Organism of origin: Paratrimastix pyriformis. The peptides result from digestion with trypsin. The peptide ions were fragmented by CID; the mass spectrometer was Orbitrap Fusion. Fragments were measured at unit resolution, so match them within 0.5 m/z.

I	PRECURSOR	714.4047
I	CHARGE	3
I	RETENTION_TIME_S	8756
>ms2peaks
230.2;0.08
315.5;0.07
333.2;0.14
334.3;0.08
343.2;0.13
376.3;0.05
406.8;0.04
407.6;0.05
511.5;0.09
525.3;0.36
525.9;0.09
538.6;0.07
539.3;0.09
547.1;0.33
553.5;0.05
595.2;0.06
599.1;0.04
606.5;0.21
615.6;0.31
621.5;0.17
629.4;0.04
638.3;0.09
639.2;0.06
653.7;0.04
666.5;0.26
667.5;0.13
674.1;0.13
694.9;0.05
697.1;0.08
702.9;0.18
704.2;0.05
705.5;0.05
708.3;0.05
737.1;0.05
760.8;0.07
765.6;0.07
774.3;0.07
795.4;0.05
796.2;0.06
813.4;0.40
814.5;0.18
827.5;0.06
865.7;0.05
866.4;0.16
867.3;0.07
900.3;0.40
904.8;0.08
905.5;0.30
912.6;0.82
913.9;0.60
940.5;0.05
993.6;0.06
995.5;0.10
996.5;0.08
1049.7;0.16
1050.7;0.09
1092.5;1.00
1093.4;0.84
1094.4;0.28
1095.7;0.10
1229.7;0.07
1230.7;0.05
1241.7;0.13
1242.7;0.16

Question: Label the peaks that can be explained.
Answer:
- y10, 1092.5
- y10 isotope, 1093.4
- b6, 912.6
- y16++, 900.3
- b5, 813.4
- a3 or b7++, 525.3
- y10++, 547.1
- y11++, 615.6
- b4, 666.5
- y11-H2O++, 606.5
- b5 isotope, 814.5
- y8, 866.4
- b7, 1049.7
- y3, 333.2
- b10++, 674.1
- b1, 343.2
- b4 isotope, 667.5
- y9, 995.5
- b7 isotope, 1050.7
- b9++, 638.3
- y9 isotope, 996.5
- y8 isotope, 867.3
- y5, 595.2
- y6, 708.3
- y7, 795.4
- b3, 553.5
- b15++, 940.5
- b9-H2O++, 629.4

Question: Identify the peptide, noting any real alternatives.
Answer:
1. (tmt)-IPLIFVHPEASLFDASR - almost certain, 99%

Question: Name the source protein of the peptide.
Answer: 5'-AMP-activated protein kinase subunit gamma-2 (PAPYR_9635, A0ABQ8U7W1), residues 131 to 147.

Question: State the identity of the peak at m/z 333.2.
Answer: The ion y3 gives the peak at m/z 333.2; it corresponds to the last 3 residues (ASR), charge 1+.